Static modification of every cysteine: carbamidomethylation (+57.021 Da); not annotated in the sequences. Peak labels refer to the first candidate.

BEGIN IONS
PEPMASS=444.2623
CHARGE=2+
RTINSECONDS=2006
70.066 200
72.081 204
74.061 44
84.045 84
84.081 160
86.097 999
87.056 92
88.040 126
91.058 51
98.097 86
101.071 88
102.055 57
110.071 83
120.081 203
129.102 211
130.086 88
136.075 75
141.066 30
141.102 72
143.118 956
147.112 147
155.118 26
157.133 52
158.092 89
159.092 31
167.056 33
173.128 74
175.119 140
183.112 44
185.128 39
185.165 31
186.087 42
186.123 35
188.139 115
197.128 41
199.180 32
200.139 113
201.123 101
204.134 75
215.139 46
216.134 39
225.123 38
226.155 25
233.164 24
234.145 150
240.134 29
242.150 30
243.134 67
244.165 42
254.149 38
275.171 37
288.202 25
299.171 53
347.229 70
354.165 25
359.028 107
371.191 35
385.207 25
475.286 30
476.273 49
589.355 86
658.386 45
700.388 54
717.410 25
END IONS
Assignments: 147.112 [y1 +K], 234.145 [y2 +S], 347.229 [y3 +L], 476.273 [y4 +E], 589.355 [y5 +L], 186.087 [b2 +GQ], 299.171 [b3 +L], 129.102 [y1-H2O], 130.086 [y1-NH3], 216.134 [y2-H2O], 158.092 [a2], 84.045 [immonium E-H2O], 84.081 [immonium K-NH3], 86.097 [immonium L/I], 101.071 [immonium Q], 102.055 [immonium E]
Call: GQLLELSK (99%)
Elemental formula: C39H70N10O13; Backbone bonds with an ion: 6 of 7; Protein's organism: Homo sapiens; Observed mass: 886.510 Da

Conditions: The sample is from Homo sapiens. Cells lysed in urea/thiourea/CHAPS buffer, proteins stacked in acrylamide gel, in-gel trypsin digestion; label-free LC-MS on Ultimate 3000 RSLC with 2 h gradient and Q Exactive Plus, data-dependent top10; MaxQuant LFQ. Experimental condition: strain: RT-112; material: cultured cells; genotype: HDAC5 overexpression (lentiviral); health: urothelial carcinoma; medium: DMEM GlutaMAX with 10% fetal calf serum. Protease for the digest: trypsin. Fragmentation by HCD.